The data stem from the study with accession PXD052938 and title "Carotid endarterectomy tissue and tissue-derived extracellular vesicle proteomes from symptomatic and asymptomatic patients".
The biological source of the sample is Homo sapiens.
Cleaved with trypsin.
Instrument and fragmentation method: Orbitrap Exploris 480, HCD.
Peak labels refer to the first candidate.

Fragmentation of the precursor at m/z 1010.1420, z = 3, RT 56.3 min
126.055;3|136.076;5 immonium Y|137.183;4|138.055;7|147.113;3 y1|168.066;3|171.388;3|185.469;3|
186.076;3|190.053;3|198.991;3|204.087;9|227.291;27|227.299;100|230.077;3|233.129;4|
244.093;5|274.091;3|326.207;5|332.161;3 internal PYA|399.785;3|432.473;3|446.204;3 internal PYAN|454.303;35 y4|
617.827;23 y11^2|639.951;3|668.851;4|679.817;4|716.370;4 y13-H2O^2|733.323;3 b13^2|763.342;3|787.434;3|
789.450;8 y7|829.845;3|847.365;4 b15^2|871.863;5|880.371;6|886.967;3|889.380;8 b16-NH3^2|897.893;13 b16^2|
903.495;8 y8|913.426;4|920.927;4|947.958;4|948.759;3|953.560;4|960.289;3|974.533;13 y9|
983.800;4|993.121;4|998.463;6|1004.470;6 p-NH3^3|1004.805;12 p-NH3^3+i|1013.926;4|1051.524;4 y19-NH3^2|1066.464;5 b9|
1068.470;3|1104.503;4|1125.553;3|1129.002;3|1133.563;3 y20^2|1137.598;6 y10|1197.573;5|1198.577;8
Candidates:
1) GTNEDM(ox)VFRGNIDNNTPYANSFTPPIK	strong
Theoretical neutral mass: 3027.4032 Da
Precursor mass error: +0.3 ppm
Share of listed intensity explained: 37%
Cleavages seen: 11 of 26